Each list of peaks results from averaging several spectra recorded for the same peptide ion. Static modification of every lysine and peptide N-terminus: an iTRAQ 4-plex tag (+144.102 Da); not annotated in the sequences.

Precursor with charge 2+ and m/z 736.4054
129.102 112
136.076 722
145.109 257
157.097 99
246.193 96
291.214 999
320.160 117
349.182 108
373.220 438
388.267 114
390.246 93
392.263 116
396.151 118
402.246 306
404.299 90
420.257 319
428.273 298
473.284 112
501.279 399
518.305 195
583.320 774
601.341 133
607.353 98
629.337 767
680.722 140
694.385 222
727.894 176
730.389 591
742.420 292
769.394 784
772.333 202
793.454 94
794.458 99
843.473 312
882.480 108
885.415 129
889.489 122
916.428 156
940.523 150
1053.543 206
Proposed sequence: IDQQLFYEK, very high, 99%
PTMs: only the fixed ones | Chemical formula: C63[13C]6H106N14[15N]2O19 | Calculated mass: 1470.7962 Da | Bond coverage: 7 of 8 | Order not shown by the fragments: I1-D2
Peak assignments:
m/z 291.214: y1 +K
m/z 420.257: y2 +E
m/z 583.320: y3 +Y
m/z 730.389: y4 +F
m/z 843.473: y5 +L
m/z 373.220: b2 +ID
m/z 501.279: b3 +Q
m/z 629.337: b4 +Q
m/z 742.420: b5 +L
m/z 889.489: b6 +F
m/z 402.246: y2-18
m/z 473.284: a3
m/z 601.341: a4
m/z 727.894: precursor-17^2
m/z 136.076: imm. Y
m/z 145.109: cleaved tag

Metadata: The analysed material came from Plasmodium falciparum. Fragmentation | HCD.